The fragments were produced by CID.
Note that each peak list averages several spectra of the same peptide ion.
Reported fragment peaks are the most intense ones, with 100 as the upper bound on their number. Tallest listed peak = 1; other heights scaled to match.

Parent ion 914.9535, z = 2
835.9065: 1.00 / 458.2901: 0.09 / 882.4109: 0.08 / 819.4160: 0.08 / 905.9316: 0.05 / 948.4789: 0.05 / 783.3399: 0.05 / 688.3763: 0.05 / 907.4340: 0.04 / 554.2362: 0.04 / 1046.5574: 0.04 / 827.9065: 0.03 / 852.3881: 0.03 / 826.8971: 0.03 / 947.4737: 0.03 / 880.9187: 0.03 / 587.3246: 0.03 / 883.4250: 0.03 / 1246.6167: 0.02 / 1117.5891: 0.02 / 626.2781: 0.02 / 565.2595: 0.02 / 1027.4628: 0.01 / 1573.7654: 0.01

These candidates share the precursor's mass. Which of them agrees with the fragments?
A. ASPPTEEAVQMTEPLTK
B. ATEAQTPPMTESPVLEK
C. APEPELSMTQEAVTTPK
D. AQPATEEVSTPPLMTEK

Choice A (ASPPTEEAVQMTEPLTK).

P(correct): 99%
Annotated peaks:
458.2901	y4+
688.3763	y6+
819.4160	y7+
947.4737	y8+
1246.6167	y11+
1573.7654	y14+
835.9065	y15++
783.3399	b8+
882.4109	b9+
826.8971	y15-H2O++
565.2595	b6-H2O+
905.9316	p-H2O++
554.2362	internal-PPTEE
883.4250	b9+ 13C